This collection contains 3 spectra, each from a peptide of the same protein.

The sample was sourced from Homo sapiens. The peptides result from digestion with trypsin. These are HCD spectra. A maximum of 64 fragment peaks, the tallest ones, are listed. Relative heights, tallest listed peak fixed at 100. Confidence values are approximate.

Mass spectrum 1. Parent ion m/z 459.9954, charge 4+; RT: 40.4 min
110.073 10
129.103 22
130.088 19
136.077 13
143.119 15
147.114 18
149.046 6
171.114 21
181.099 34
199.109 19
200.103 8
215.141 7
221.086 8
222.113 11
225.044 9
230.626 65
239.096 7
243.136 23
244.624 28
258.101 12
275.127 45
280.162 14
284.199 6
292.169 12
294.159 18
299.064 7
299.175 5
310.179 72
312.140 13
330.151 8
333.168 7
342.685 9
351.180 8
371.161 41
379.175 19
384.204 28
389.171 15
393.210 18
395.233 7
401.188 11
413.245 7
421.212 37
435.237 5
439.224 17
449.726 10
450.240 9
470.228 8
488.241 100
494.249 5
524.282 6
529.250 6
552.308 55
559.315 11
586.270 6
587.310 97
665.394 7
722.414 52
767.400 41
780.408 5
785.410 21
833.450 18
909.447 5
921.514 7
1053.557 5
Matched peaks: 147.114 = y_1 | 310.179 = y_2 | 439.224 = y_3 | 552.308 = y_4 | 665.394 = y_5 | 722.414 = y_6 | 921.514 = y_8 | 275.127 = b_2 | 389.171 = b_3 | 488.241 = b_4 | 244.624 = b_4^2 | 587.310 = b_5 | 294.159 = b_5^2 | 342.685 = b_6^2 | 785.410 = b_7 | 393.210 = b_7^2 | 494.249 = b_9^2 | 129.103 = y_1-H2O | 130.088 = y_1-NH3 | 292.169 = y_2-H2O | 421.212 = y_3-H2O | 833.450 = y_7-NH3 | 371.161 = b_3-H2O | 470.228 = b_4-H2O | 767.400 = b_7-H2O | 384.204 = b_7-H2O^2 | 449.726 = b_8-H2O^2 | 559.315 = a_5 | 143.119 = int GI-CO | 171.114 = int GI | 181.099 = int PT-H2O | 199.109 = int PT | 200.103 = int AQ | 215.141 = int IE-CO | 243.136 = int IE | 284.199 = int GII | 299.175 = int QGI | 312.140 = int PTM-H2O | 330.151 = int PTM | 351.180 = int HNV | 401.188 = int PTMA | 413.245 = int GIIE | 529.250 = int PTMAQ | 586.270 = int PTMAQG | 110.073 = immonium H | 136.077 = immonium Y
Proposed peptides:
* HHNVVPTMAQGIIEYK 99%

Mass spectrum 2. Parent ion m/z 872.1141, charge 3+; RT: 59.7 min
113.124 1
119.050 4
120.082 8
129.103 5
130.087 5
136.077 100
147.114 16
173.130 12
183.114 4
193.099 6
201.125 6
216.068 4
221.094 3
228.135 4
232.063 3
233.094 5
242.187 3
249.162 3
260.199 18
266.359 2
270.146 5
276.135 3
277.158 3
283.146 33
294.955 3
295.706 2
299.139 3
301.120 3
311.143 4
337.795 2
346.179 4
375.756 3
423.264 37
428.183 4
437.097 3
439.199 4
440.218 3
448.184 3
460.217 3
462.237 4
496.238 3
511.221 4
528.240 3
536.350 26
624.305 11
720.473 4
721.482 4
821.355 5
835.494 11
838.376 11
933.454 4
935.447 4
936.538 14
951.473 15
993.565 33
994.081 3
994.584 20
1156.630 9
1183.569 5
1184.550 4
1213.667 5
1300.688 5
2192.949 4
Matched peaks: 147.114 = y_1 | 260.199 = y_2 | 423.264 = y_3 | 536.350 = y_4 | 720.473 = y_6 | 835.494 = y_7 | 936.538 = y_8 | 993.565 = y_9 | 1156.630 = y_10 | 1213.667 = y_11 | 1300.688 = y_12 | 311.143 = b_2 | 439.199 = b_3 | 838.376 = b_7 | 951.473 = b_8 | 129.103 = y_1-H2O | 130.087 = y_1-NH3 | 242.187 = y_2-H2O | 821.355 = b_7-NH3 | 933.454 = b_8-H2O | 1183.569 = b_10-H2O | 1184.550 = b_10-NH3 | 283.146 = a_2 | 173.130 = int SL-CO | 183.114 = int SL-H2O | 193.099 = int GY-CO | 201.125 = int SL | 221.094 = int GY | 228.135 = int LN | 249.162 = int LY-CO | 276.135 = int FQ | 277.158 = int LY | 448.184 = int FQGD | 120.082 = immonium F | 136.077 = immonium Y
Proposed peptides:
* YFQGDLNLYSLSGYGTDAIIYLK 99%

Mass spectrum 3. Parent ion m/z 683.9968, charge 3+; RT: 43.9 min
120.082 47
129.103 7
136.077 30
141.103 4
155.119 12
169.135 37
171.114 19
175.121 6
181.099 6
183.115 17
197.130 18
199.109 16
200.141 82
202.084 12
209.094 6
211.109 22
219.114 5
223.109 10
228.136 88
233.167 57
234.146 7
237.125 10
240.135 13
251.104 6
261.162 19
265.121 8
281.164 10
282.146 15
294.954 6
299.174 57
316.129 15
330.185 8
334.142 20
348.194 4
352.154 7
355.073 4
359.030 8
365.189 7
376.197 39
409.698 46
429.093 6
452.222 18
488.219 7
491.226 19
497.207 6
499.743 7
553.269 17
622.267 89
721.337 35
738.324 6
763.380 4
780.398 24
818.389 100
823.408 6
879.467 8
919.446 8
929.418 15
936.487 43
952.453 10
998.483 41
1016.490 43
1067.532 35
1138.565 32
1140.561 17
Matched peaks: 175.121 = y_1 | 376.197 = y_3 | 491.226 = y_4 | 622.267 = y_5 | 721.337 = y_6 | 818.389 = y_7 | 409.698 = y_7^2 | 1016.490 = y_9 | 261.162 = b_2 | 348.194 = b_3 | 998.483 = y_9-H2O | 499.743 = y_9-H2O^2 | 330.185 = b_3-H2O | 233.167 = a_2 | 169.135 = int PV-CO | 171.114 = int PT-CO | 181.099 = int PT-H2O | 197.130 = int PV | 199.109 = int PT | 202.084 = int NS | 223.109 = int SY-CO | 237.125 = int YT-CO | 251.104 = int SY | 265.121 = int YT | 334.142 = int SYT-H2O | 352.154 = int SYT | 120.082 = immonium F | 136.077 = immonium Y
Proposed peptides:
* LFSYTYSTAPTPVMDNSR 99%

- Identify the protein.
  [Pyruvate dehydrogenase (acetyl-transferring)] kinase isozyme 4, mitochondrial (PDK4, Q16654).

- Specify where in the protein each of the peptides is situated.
  HHNVVPTMAQGIIEYK (127-142), LFSYTYSTAPTPVMDNSR (306-323), YFQGDLNLYSLSGYGTDAIIYLK (343-365).

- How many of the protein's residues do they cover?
  The peptides cover 57 of the 411 residues, i.e. 14%.